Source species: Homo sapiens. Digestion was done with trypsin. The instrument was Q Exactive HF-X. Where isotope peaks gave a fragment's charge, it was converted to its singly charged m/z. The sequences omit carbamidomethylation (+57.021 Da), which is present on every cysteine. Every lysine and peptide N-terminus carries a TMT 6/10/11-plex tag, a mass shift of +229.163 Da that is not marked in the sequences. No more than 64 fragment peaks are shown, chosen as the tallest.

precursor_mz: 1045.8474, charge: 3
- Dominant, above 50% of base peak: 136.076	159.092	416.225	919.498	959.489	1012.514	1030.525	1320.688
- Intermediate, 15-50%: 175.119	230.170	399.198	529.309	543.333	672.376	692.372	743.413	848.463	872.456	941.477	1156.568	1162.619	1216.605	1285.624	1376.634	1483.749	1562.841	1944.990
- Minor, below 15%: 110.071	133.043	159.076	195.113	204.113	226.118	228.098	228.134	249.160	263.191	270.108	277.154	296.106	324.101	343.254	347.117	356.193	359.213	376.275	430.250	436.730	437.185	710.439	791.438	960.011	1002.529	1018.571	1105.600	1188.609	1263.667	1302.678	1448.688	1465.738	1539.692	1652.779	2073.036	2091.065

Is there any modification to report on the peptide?
Modifications to report: none.

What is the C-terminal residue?
That is arginine (R).

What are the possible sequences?
EALEAESAWCYLYGTGSVAGVYLPGSR
ID confidence: 99%

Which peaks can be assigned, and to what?
imm(C(cam)) = 133.043 | imm(Y) = 136.076 | internal SA = 159.076 | imm(W) = 159.092 | y1 = 175.119 | internal VAG = 228.134 | intact tag = 230.170 | internal YL-28 = 249.160 | internal YL = 277.154 | internal CY-28 = 296.106 | internal CY = 324.101 | internal WC = 347.117 | b1 = 359.213 | y4-17 = 399.198 | y4 = 416.225 | b2 = 430.250 | internal CYL = 437.185 | y5 = 529.309 | b3 = 543.333 | b4 = 672.376 | y6 = 692.372 | b5 = 743.413 | y7 = 791.438 | y8 = 848.463 | b6 = 872.456 | y9 = 919.498 | b7-18 = 941.477 | b7 = 959.489 | a8 = 1002.529 | b8-18 = 1012.514 | y10 = 1018.571 | b8 = 1030.525 | y11 = 1105.600 | y12 = 1162.619 | a9 = 1188.609 | b9 = 1216.605 | y13 = 1263.667 | y14-18 = 1302.678 | y14 = 1320.688 | b10 = 1376.634 | y15-18 = 1465.738 | y15 = 1483.749 | b11 = 1539.692 | b12 = 1652.779